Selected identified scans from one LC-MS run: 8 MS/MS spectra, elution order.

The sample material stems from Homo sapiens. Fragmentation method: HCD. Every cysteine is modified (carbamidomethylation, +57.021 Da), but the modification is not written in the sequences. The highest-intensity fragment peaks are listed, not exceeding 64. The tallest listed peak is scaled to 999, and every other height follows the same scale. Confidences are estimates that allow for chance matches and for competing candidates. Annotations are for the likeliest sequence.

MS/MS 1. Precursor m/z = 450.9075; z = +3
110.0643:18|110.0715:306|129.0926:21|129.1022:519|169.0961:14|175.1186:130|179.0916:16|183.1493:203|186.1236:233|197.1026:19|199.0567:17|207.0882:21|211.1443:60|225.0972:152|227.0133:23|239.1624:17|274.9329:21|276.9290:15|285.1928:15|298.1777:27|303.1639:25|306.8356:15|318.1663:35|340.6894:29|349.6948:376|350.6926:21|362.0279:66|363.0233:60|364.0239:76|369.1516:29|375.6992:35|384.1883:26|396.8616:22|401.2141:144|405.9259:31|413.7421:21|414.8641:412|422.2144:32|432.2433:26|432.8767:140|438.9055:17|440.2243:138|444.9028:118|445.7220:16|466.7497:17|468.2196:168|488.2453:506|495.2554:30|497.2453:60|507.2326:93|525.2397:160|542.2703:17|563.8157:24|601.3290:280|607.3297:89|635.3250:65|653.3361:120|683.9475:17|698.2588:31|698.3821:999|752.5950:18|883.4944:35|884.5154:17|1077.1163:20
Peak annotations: 175.1186 y1 +R, 401.2141 y3 +PE, 488.2453 y4 +S, 601.3290 y5 +L, 698.3821 y6 +P, 349.6948 y6^2, 413.7421 y7^2 +K, 883.4944 y8 +G, 563.8157 y11^2 +SGV, 607.3297 y12^2 +S, 225.0972 b2 +HS, 369.1516 b4 +SG, 468.2196 b5 +V, 525.2397 b6 +G, 653.3361 b7 +K, 375.6992 b8^2 +P, 432.2433 b9^2 +L, 384.1883 y3-NH3, 340.6894 y6-H2O^2, 207.0882 b2-H2O, 507.2326 b6-H2O, 635.3250 b7-H2O, 318.1663 b7-H2O^2, 466.7497 b10-H2O^2, 197.1026 a2, 440.2243 a5, 497.2453 a6, 444.9028 p-H2O^3, 183.1493 PL-CO internal, 186.1236 GK internal, 211.1443 PL internal, 285.1928 VGK internal, 298.1777 PLS internal, 110.0715 imm H
Best match: HSSGVGKPLSPER, 99%
Modified residues: none
Calculated mass: 1349.7052 Da
Protein match: Histidine ammonia-lyase (HAL, P42357)
Position in protein: 194-206

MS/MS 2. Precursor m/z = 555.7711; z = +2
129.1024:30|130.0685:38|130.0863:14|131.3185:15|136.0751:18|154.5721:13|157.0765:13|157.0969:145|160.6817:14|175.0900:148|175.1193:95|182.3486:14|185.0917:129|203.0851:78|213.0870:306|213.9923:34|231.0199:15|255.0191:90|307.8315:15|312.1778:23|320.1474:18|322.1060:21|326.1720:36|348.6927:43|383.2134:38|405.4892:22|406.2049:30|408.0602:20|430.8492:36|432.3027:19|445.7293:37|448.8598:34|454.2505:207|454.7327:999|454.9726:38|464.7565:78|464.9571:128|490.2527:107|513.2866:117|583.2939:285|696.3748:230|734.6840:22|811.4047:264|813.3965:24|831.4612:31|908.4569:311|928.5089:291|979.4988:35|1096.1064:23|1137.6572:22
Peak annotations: 175.1193 y1 +R, 312.1778 y2 +H, 383.2134 y3 +A, 454.2505 y4 +A, 583.2939 y5 +E, 696.3748 y6 +I, 348.6927 y6^2, 811.4047 y7 +D, 406.2049 y7^2, 908.4569 y8 +P, 454.7327 y8^2, 979.4988 y9 +A, 490.2527 y9^2, 203.0851 b2 +MA, 445.7293 y8-H2O^2, 175.0900 a2, 185.0917 PD-CO internal, 213.0870 PD internal, 326.1720 PDI internal
Best match: MAPDIEAAHR, 99%
Modified residues: none
Calculated mass: 1109.5288 Da
Protein match: Histidine ammonia-lyase (HAL, P42357)
Position in protein: 596-605

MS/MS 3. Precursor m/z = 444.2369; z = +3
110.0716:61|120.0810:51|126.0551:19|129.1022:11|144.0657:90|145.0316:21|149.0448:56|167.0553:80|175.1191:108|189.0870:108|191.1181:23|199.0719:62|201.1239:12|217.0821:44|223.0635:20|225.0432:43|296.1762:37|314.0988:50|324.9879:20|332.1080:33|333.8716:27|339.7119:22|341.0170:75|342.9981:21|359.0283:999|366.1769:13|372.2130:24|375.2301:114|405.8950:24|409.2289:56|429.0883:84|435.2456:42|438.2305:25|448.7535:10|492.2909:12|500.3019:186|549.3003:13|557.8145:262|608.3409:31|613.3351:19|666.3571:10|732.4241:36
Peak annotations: 175.1191 y1 +R, 409.2289 y3 +PH, 339.7119 y5^2 +LR, 375.2301 y6^2 +A, 500.3019 y8^2 +IH, 333.8716 y8^3, 557.8145 y9^2 +D, 372.2130 y9^3, 608.3409 y10^2 +T, 405.8950 y10^3, 217.0821 b2 +DT, 332.1080 b3 +D, 732.4241 y6-NH3, 435.2456 y7-NH3^2, 549.3003 y9-NH3^2, 199.0719 b2-H2O, 314.0988 b3-H2O, 189.0870 a2, 438.2305 p-H2O^3, 366.1769 DIH internal, 110.0716 imm H
Best match: DTDIHALRPHR, 99%
Modified residues: none
Calculated mass: 1329.6902 Da
Protein match: Histidine ammonia-lyase (HAL, P42357)
Position in protein: 349-359

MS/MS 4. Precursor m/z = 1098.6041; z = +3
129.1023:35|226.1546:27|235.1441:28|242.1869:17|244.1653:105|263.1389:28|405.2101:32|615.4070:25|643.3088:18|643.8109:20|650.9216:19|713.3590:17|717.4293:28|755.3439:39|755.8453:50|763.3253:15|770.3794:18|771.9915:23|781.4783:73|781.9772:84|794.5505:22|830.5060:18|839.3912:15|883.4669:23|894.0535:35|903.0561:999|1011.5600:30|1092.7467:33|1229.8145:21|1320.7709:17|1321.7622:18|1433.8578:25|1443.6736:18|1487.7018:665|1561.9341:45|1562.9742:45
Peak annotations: 244.1653 y2 +PK, 794.5505 y7, 1092.7467 y10 +GLK, 1229.8145 y11 +H, 615.4070 y11^2, 650.9216 y12^2 +A, 771.9915 y14^2 +LE, 903.0561 y16^2 +YV, 129.1023 y1-H2O, 226.1546 y2-H2O, 894.0535 y16-H2O^2, 235.1441 YV-CO internal, 242.1869 LK internal, 263.1389 YV internal
Best match: KM[Oxidation]WSPKSGWADAKYVLEAHGLKPVILKPK, 90%
Modified residues: oxidation on M2
Calculated mass: 3292.8158 Da
Protein match: Histidine ammonia-lyase (HAL, P42357)
Position in protein: 272-300

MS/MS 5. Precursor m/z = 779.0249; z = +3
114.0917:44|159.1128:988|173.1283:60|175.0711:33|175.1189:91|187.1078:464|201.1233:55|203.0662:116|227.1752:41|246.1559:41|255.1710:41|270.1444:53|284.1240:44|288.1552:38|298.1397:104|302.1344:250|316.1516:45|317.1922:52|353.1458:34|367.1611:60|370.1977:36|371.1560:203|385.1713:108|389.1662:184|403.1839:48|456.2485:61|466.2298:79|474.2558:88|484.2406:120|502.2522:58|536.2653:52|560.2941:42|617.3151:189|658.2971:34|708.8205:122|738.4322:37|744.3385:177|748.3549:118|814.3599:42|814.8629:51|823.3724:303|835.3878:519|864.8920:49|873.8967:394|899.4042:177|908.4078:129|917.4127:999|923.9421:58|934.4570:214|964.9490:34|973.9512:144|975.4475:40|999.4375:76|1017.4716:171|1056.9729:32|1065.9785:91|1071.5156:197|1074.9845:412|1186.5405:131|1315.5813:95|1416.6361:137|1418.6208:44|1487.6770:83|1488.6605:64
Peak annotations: 175.1189 y1 +R, 246.1559 y2 +A, 317.1922 y3 +A, 560.2941 y5 +GW, 617.3151 y6 +G, 748.3549 y7 +M, 835.3878 y8 +S, 934.4570 y9 +V, 1071.5156 y10 +H, 536.2653 y10^2, 1186.5405 y11 +D, 1315.5813 y12 +E, 658.2971 y12^2, 1416.6361 y13 +T, 708.8205 y13^2, 1487.6770 y14 +A, 744.3385 y14^2, 823.3724 y16^2 +SA, 873.8967 y17^2 +T, 917.4127 y18^2 +S, 973.9512 y19^2 +L, 1017.4716 y20^2 +S, 1074.9845 y21^2 +D, 187.1078 b2 +SV, 302.1344 b3 +D, 389.1662 b4 +S, 502.2522 b5 +L, 814.3599 y16-H2O^2, 814.8629 y16-NH3^2, 864.8920 y17-H2O^2, 908.4078 y18-H2O^2, 964.9490 y19-H2O^2, 1065.9785 y21-H2O^2, 284.1240 b3-H2O, 371.1560 b4-H2O, 484.2406 b5-H2O, 159.1128 a2, 474.2558 a5, 173.1283 SL-CO internal, 175.0711 DS-CO internal, 201.1233 SL internal, 203.0662 DS internal, 270.1444 SLS-H2O internal, 288.1552 SLS internal, 298.1397 DSL-H2O internal, 316.1516 DSL internal, 403.1839 DSLS internal
Best match: SVDSLSTSAATEDHVSMGGWAAR, 99%
Modified residues: none
Calculated mass: 2334.0546 Da
Protein match: Histidine ammonia-lyase (HAL, P42357)
Position in protein: 518-540

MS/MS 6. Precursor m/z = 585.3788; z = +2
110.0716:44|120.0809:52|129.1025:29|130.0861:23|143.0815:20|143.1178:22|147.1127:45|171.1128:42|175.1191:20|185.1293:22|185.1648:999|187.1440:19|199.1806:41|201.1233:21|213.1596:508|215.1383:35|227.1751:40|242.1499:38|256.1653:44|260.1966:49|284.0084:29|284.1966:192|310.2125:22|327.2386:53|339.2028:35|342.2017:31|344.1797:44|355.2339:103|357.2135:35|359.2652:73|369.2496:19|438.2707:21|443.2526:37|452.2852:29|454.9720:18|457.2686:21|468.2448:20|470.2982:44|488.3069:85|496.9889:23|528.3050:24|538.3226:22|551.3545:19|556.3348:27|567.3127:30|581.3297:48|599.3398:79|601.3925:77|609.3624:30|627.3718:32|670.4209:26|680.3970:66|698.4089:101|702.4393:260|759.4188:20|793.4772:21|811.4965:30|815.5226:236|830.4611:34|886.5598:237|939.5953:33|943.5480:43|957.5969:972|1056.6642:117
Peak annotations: 147.1127 y1 +K, 260.1966 y2 +L, 359.2652 y3 +V, 488.3069 y4 +E, 601.3925 y5 +L, 702.4393 y6 +T, 815.5226 y7 +L, 886.5598 y8 +A, 957.5969 y9 +A, 1056.6642 y10 +V, 213.1596 b2 +IV, 284.1966 b3 +A, 355.2339 b4 +A, 811.4965 b8, 129.1025 y1-H2O, 130.0861 y1-NH3, 470.2982 y4-H2O, 939.5953 y9-H2O, 551.3545 b6-H2O, 793.4772 b8-H2O, 185.1648 a2, 327.2386 a4, 143.0815 AA internal, 143.1178 VA-CO internal, 171.1128 VA internal, 185.1293 AL internal, 187.1440 LT-CO internal, 215.1383 LT internal, 242.1499 VAA internal, 256.1653 AAL internal, 342.2017 LEV internal, 344.1797 TLE internal, 357.2135 AALT internal, 443.2526 TLEV internal, 457.2686 LTLE internal
Best match: IVAALTLEVLK, 99%
Modified residues: none
Calculated mass: 1168.7431 Da
Protein match: Histidine ammonia-lyase (HAL, P42357)
Position in protein: 332-342

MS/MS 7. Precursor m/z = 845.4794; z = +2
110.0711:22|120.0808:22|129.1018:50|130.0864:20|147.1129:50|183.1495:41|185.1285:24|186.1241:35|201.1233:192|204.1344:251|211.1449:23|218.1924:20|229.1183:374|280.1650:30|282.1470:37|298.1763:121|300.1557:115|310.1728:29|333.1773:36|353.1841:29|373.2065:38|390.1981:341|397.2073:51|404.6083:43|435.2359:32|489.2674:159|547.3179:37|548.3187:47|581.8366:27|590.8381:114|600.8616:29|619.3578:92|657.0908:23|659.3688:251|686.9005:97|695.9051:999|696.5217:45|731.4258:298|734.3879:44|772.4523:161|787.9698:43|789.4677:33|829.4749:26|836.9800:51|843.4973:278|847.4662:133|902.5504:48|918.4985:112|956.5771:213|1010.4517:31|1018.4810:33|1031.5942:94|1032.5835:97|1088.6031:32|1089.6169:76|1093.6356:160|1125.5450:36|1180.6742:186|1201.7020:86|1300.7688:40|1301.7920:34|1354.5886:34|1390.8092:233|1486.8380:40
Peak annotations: 147.1129 y1 +K, 204.1344 y2 +G, 333.1773 y3 +E, 390.1981 y4 +G, 489.2674 y5 +V, 659.3688 y7 +GL, 772.4523 y8 +L, 843.4973 y9 +A, 956.5771 y10 +L, 1093.6356 y11 +H, 547.3179 y11^2, 1180.6742 y12 +S, 590.8381 y12^2, 1390.8092 y14 +PL, 695.9051 y14^2, 731.4258 y15^2 +A, 787.9698 y16^2 +L, 229.1183 b2 +DL, 300.1557 b3 +A, 397.2073 b4 +P, 734.3879 b7 +LSH, 847.4662 b8 +L, 918.4985 b9 +A, 1031.5942 b10 +L, 1088.6031 b11 +G, 1201.7020 b12 +L, 1300.7688 b13 +V, 1486.8380 b15 +GE, 129.1018 y1-H2O, 130.0864 y1-NH3, 186.1241 y2-H2O, 581.8366 y12-H2O^2, 686.9005 y14-H2O^2, 282.1470 b3-H2O, 201.1233 a2, 836.9800 p-NH3^2, 183.1495 PL-CO internal, 185.1285 LA internal, 211.1449 PL internal, 280.1650 PLS-H2O internal, 298.1763 PLS internal, 435.2359 PLSH internal, 548.3187 PLSHL internal, 619.3578 PLSHLA internal, 110.0711 imm H
Best match: DLAPLSHLALGLVGEGK, 99%
Modified residues: none
Calculated mass: 1688.9461 Da
Protein match: Histidine ammonia-lyase (HAL, P42357)
Position in protein: 256-272

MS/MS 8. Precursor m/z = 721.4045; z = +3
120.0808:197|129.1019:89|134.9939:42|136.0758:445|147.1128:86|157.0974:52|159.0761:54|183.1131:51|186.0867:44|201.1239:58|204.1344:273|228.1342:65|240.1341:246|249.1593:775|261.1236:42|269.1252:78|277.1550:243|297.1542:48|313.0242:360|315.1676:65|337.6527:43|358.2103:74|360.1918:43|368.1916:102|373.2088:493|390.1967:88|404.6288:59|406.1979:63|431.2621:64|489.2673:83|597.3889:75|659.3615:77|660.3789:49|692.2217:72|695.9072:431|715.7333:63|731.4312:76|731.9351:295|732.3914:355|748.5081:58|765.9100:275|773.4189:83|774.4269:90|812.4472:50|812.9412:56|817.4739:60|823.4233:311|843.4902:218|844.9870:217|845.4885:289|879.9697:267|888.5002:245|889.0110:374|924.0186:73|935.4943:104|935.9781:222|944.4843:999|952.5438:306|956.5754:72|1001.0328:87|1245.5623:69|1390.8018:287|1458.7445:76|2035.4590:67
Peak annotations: 147.1128 y1 +K, 204.1344 y2 +G, 390.1967 y4 +GE, 489.2673 y5 +V, 659.3615 y7 +GL, 843.4902 y9 +AL, 956.5754 y10 +L, 1390.8018 y14, 695.9072 y14^2, 731.4312 y15^2 +A, 845.4885 y17^2 +DL, 201.1239 b2 +TV, 129.1019 y1-H2O, 315.1676 y3-H2O, 183.1131 b2-H2O, 240.1341 b3-H2O, 715.7333 p-NH3^3, 228.1342 VGA internal
Best match: TVGASGDLAPLSHLALGLVGEGK, 90%
Modified residues: none
Calculated mass: 2161.1743 Da
Protein match: Histidine ammonia-lyase (HAL, P42357)
Position in protein: 250-272